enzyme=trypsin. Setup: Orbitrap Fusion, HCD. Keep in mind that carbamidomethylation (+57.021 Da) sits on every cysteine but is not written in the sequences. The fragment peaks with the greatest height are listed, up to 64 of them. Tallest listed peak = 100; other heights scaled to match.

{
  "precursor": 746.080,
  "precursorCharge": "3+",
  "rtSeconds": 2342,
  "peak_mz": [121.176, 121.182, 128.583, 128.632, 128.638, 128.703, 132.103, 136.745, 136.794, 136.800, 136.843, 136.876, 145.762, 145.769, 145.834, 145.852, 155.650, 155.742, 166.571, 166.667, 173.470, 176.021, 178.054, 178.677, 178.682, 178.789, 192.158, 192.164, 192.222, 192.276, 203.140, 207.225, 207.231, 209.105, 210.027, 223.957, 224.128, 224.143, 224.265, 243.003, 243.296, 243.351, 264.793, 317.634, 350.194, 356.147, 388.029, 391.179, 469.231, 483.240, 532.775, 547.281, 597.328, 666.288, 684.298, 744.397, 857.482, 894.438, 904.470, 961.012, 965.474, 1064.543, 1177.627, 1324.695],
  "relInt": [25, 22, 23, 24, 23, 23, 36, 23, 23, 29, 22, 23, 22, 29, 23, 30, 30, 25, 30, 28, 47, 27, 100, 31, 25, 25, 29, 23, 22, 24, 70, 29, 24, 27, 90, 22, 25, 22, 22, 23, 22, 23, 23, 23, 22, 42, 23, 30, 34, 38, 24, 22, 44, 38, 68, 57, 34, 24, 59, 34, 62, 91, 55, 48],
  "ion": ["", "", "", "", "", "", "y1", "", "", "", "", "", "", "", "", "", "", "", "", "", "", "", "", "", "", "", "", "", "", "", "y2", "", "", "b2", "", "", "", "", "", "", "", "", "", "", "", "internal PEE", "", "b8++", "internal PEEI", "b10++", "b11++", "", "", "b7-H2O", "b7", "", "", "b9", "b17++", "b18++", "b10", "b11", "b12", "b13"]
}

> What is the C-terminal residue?
It is leucine or isoleucine (L/I).

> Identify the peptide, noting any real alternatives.
  HASGTETPLAVIFKPEEILAL, high, 99%

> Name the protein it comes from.
AAA+ ATPase domain-containing protein (moxR, Q1Q3W6, Kuenenia stuttgartiensis), residues 197 to 217.

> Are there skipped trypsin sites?
There are none.

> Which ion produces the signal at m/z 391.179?
That peak, m/z 391.179, is b8++: the first 8 residues (HASGTETP), charge 2+.

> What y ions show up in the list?
y1 and y2.